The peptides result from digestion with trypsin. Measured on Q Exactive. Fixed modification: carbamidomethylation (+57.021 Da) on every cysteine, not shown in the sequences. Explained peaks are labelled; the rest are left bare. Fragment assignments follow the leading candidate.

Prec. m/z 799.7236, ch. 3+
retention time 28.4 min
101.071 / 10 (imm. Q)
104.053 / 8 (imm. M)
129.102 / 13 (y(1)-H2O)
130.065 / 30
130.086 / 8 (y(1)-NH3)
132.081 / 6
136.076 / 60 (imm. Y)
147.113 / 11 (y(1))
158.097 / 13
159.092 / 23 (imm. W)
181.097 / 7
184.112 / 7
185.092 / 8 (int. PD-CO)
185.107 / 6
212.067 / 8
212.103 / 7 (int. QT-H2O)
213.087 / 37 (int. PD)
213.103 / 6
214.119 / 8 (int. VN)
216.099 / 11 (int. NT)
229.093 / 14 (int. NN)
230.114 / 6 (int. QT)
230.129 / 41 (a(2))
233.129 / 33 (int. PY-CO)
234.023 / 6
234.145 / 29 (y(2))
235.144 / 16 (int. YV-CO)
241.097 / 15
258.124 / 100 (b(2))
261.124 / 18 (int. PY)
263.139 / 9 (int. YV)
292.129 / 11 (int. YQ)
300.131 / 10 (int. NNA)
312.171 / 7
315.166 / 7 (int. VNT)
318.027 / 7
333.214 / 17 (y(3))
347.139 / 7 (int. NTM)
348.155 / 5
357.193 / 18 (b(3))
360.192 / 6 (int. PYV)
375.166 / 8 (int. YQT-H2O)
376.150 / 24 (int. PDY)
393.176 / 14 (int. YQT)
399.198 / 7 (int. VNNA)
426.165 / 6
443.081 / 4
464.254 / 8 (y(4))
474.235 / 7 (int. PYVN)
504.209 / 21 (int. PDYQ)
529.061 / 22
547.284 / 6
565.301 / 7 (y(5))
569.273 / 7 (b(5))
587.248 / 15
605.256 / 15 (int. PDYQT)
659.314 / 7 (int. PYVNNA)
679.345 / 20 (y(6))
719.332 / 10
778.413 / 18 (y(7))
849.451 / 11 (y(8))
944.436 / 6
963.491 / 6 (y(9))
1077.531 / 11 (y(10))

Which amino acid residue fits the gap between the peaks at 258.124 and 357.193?
The separation is 99.069, consistent with valine (V) at residue mass 99.068.

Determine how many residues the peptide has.
Residues: 21.

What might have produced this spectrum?
WAVPDYQTPYVNNAVNTMVSK
Confidence: almost certain, 99%
Alternatives: nothing close

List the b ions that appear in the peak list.
b2, b3 and b5.

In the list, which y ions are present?
y1, y2, y3, y4, y5, y6, y7, y8, y9 and y10.

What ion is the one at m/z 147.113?
The peak at m/z 147.113 comes from y(1), that is, the last residue (K), charge 1+.

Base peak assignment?
You are looking at b(2) at m/z 258.124, which corresponds to the first 2 residues (WA), charge 1+.